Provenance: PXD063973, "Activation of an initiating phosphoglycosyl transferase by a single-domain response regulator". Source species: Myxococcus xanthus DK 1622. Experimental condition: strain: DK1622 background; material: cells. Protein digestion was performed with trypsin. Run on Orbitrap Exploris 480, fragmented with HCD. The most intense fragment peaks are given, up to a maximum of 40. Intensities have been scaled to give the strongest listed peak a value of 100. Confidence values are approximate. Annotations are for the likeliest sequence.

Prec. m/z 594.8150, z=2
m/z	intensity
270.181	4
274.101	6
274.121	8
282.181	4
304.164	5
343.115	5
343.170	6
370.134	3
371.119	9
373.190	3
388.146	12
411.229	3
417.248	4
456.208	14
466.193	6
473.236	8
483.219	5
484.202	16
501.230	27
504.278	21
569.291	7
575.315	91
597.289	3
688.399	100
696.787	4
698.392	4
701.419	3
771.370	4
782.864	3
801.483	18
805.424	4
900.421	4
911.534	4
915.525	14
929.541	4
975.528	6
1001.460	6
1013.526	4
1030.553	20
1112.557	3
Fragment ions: {"688.399": "y6", "575.315": "y5", "501.230": "b5", "504.278": "y4", "1030.553": "y9", "801.483": "y7", "484.202": "b5-17", "915.525": "y8", "388.146": "b4", "371.119": "b4-17", "473.236": "a5", "274.101": "b3", "483.219": "b5-18", "304.164": "y2", "417.248": "y3", "1013.526": "y9-17", "597.289": "b6-17", "370.134": "b4-18"}
Best hit: SADNLIASLER (prob. 99%)
Precursor error: +0.7 ppm
Matched intensity: 77%
From protein: DNA ligase (ligA, Q1D0P7)
Measured neutral mass: 1187.615 Da